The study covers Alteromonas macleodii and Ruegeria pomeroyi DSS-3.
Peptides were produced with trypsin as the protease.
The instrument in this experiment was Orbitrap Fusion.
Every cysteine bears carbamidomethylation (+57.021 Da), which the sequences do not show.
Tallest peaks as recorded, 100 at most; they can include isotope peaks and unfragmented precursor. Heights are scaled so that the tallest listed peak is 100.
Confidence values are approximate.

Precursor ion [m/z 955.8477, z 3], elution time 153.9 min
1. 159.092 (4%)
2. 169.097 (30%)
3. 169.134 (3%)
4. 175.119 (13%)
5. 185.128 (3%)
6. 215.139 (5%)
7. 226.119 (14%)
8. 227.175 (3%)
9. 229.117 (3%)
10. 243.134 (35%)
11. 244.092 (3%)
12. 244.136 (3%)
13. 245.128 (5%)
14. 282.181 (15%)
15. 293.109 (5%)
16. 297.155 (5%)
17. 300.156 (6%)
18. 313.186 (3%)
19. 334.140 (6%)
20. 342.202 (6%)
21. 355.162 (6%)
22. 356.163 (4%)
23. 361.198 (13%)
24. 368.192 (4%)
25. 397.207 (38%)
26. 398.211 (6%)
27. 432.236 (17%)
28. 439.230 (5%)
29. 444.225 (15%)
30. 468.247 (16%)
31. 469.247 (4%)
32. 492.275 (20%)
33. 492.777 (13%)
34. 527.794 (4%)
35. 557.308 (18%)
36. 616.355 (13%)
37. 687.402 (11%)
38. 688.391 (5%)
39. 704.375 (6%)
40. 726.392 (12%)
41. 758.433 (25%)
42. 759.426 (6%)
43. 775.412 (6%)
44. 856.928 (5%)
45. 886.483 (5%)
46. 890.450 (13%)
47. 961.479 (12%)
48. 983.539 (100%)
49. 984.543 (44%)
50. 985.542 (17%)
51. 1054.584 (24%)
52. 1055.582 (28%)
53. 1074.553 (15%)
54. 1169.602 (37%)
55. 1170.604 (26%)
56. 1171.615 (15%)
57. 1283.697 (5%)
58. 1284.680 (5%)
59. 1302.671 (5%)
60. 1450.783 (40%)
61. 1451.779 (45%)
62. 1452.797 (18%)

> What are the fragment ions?
immonium W 159.092; internal PA 169.097; y1 175.119; internal AL 185.128; a2 215.139; internal PQ 226.119; internal EV 229.117; b2 243.134; b2 iso1 244.136; internal PF 245.128; internal ALP 282.181; internal APQ 297.155; internal DAL 300.156; internal AQL 313.186; internal FAD 334.140; b3 342.202; y2 361.198; internal APQA 368.192; internal DALP 397.207; internal DALP iso1 398.211; y3 432.236; internal PQAAA 439.230; internal PFAQ 444.225; internal PALDA 468.247; internal PALDA iso1 469.247; y9++ 492.275; y9++ iso1 492.777; y10++ 527.794; internal PFAQL 557.308; y5 616.355; y6 687.402; internal PFAQLF 704.375; y7 758.433; y8 886.483; y9 983.539; y9 iso1 984.543; y9 iso2 985.542; y10 1054.584; y10 iso1 1055.582; y11 1169.602; y11 iso1 1170.604; y11 iso2 1171.615; b12 1302.671; y14 1450.783; y14 iso1 1451.779

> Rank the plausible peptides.
* LEVPFAQLFADALPALDAPQAAALAWR | 99%

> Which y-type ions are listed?
y1, y2, y3, y5, y6, y7, y8, y9, y10, y11 and y14.

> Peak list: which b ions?
b2, b3 and b12.

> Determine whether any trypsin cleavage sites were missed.
No missed cleavages.